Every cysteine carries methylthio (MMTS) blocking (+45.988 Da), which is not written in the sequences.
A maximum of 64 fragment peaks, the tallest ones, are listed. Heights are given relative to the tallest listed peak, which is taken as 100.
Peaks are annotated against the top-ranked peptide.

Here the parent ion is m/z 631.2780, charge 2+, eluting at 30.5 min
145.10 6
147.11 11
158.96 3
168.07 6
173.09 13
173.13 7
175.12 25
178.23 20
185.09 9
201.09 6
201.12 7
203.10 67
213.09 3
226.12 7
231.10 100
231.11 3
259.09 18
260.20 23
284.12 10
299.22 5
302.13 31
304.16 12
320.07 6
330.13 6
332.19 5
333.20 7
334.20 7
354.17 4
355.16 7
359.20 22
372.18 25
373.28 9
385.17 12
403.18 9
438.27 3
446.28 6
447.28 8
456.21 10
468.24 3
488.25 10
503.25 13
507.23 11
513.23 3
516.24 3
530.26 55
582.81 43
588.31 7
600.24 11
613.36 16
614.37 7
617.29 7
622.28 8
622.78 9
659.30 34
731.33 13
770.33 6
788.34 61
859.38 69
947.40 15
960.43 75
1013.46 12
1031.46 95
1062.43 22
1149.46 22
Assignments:
internal AT-CO: 145.10
internal AT: 173.09
y1: 175.12
internal EA: 201.09
a2: 203.10
b2-H2O: 213.09
b2: 231.10
internal EE: 259.09
b3-H2O: 284.12
b3: 302.13
y2: 304.16
internal AEE: 330.13
b4-H2O: 385.17
b4: 403.18
b5-H2O: 456.21
y9-H2O^2: 507.23
y4-NH3: 513.23
y9^2: 516.24
y4: 530.26
p-H2O^2: 622.28
p-H2O^2 13C: 622.78
y5: 659.30
y6-H2O: 770.33
y6: 788.34
y7: 859.38
y8: 960.43
y9-H2O: 1013.46
y9: 1031.46
Peptide candidates:
- TEATAEEPEER (99%)
Theoretical neutral mass: 1260.5470 Da
Precursor error: -4.4 ppm
Cleavages seen: 8 of 10
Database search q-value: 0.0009
Protein's organism: Mus musculus
Measured neutral mass: 1260.541 Da
Stretches of unproven order: T1-E2, P8-E9

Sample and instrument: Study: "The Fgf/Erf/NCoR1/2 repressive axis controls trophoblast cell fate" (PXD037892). Species of origin: Mus musculus. The sample: strain: TSGFP trophoblast stem cell line; material: trophoblast stem cells; genotype: Tbl1x-3xFlag overexpression; treatment: PD0325901; dose: 3 µM; extract: anti-FLAG co-immunoprecipitation of nuclear extract, on-bead digest; method: Orbitrap Fusion Lumos. The peptides come from proteins digested with trypsin. Dissociation method: HCD.